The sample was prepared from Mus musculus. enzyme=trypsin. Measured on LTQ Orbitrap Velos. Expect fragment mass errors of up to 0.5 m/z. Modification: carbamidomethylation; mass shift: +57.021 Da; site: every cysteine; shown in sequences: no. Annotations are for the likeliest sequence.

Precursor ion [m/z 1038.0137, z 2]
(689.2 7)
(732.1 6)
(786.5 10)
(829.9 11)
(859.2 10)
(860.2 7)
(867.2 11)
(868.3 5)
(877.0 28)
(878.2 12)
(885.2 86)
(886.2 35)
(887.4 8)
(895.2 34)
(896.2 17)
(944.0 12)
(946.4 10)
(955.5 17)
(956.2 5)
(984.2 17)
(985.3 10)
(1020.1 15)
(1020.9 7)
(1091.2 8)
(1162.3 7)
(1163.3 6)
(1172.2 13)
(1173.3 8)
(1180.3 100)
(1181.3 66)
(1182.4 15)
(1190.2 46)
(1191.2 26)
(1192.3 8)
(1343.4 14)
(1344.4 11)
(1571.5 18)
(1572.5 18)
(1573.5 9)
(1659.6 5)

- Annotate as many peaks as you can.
  689.2 y6, 732.1 b7, 786.5 y14++, 829.9 y15++, 867.2 y8-H2O or a8, 877.0 b8-H2O, 878.2 b8-H2O isotope, 885.2 y8, 886.2 y8 isotope, 895.2 b8, 896.2 b8 isotope, 944.0 y17++, 955.5 b18++, 984.2 y9, 985.3 y9 isotope, 1091.2 b10, 1172.2 b11-H2O, 1173.3 b11-H2O isotope, 1180.3 y11, 1181.3 y11 isotope, 1190.2 b11, 1191.2 b11 isotope, 1343.4 y12, 1344.4 y12 isotope, 1571.5 y14, 1572.5 y14 isotope

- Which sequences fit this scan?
  TSLDSPMYPVVPVHLDGTF [0.99]

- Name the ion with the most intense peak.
  At m/z 1180.3: y11, corresponding to the last 11 residues (PVVPVHLDGTF), charge 1+.